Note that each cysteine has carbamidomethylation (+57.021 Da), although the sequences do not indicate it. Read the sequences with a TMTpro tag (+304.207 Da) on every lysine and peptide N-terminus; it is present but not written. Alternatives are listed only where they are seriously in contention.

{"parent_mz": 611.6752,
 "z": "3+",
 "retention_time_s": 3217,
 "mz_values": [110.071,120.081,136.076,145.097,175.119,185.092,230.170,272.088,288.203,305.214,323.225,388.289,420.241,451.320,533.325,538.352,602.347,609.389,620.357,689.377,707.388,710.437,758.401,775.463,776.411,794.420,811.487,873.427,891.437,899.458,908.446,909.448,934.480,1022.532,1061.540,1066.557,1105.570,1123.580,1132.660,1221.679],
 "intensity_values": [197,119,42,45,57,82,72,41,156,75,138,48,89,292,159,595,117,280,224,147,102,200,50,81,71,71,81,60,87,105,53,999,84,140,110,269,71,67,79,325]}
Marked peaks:
mz,ion
451.320,y1
538.352,y2
609.389,y3
710.437,y4
811.487,y5
420.241,b1
533.325,b2
620.357,b3
707.388,b4
794.420,b5
909.448,b6
1022.532,b7
1123.580,b8
602.347,b3-H2O
689.377,b4-H2O
776.411,b5-H2O
891.437,b6-H2O
1105.570,b8-H2O
305.214,cleaved tag
Interpretation: DLSSSDLTTASK (99%)
Modifications: only the fixed ones; Molecular formula: C65[13C]14H135N15[15N]4O29; Theoretical neutral mass: 1832.0024 Da; Precursor mass error: +0.7 ppm; Share of listed intensity explained: 64%; Bonds covered: 11 of 11; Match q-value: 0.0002; Observed mass: 1832.004 Da

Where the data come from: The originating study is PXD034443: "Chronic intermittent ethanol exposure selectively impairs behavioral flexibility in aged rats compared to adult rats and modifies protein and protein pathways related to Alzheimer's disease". Source organism: Rattus norvegicus. Sample details: material: hippocampus; time: young adult (8 weeks old at start); tmt mix: ethanol gavage and water gavage rats; fraction: 22. The digestion used trypsin. The mass spectrometer used for acquisition was Q Exactive HF.